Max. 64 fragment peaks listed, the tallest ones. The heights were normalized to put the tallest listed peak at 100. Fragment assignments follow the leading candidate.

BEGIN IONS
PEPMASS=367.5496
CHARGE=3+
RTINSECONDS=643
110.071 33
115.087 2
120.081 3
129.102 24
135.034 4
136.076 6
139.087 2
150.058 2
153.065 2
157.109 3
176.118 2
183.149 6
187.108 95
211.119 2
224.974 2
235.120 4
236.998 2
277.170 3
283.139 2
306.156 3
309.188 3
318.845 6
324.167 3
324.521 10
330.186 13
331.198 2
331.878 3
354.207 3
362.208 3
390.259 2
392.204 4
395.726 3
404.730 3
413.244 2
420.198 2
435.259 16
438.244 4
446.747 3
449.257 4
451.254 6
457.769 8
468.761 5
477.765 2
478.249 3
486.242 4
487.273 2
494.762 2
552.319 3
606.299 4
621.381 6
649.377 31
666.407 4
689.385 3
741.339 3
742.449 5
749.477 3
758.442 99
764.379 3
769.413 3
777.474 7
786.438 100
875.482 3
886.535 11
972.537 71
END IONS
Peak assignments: 187.108 y2, 972.537 y9, 110.071 H immonium, 649.377 int PIRPGQ, 457.769 b8^2, 777.474 b7, 449.257 b8-17^2, 438.244 y8^2, 606.299 y6, 875.482 y8, 749.477 a7, 324.167 y3, 306.156 y3-18, 283.139 int PGQ, 420.198 int PGQH
Ranked matches: {"KPIRPGQHPA": "99%"}
PTMs: none; Elemental formula: C49H81N17O12; Calculated monoisotopic mass: 1099.6251 Da; Precursor error: +1.7 ppm; Share of listed intensity explained: 40%; Cleavages seen: 5 of 9; Organism: Homo sapiens; Neutral mass: 1099.627 Da; Residues the ladder does not order: I3-R4, P5-Q7, P9-A10

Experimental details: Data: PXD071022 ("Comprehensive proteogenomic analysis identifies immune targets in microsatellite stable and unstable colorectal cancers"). Source organism: Homo sapiens. The sample: material: primary tumor tissue (colon); clinical group: colorectal adenocarcinoma; extract: HLA class I peptides (W6/32 immunoprecipitation). Peptides analyzed as is, no protease digest. Measured on Orbitrap Ascend.